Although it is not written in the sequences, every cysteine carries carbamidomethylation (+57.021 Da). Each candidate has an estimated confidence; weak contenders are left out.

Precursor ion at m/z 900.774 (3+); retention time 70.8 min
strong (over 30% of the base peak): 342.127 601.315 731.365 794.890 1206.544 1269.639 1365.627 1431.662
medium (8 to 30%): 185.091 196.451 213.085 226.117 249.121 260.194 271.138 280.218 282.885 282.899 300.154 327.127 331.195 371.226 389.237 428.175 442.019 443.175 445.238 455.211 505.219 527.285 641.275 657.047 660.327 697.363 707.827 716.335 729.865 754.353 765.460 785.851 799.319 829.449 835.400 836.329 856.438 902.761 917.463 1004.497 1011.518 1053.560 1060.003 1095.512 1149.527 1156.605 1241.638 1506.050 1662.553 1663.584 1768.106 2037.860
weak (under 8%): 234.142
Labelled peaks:
| m/z | ion |
|---|---|
| 234.142 | y2 +SK |
| 331.195 | y3 +P |
| 445.238 | y4 +N |
| 660.327 | y6 +SQ |
| 731.365 | y7 +A |
| 917.463 | y9 +SV |
| 1004.497 | y10 +S |
| 1431.662 | y14 |
| 716.335 | y14++ |
| 765.460 | b7 |
| 1053.560 | b10 +SSN |
| 527.285 | b10++ |
| 1269.639 | b12 +SE |
| 707.827 | y14-NH3++ |
| 1241.638 | a12 |
| 428.175 | NSEP internal |
Rank 1: DRLGPLLSSNSEPSQDSSVASQNPSK (0.90)
Share of listed intensity explained: 28%
Bond coverage: 10 of 25
Neutral mass: 2699.300 Da

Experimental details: Organism: Sparus aurata. Conditions of this sample: material: skin mucus; treatment: repeated net-handling. The digest was prepared with trypsin. Measurements were performed with Q Exactive as the instrument.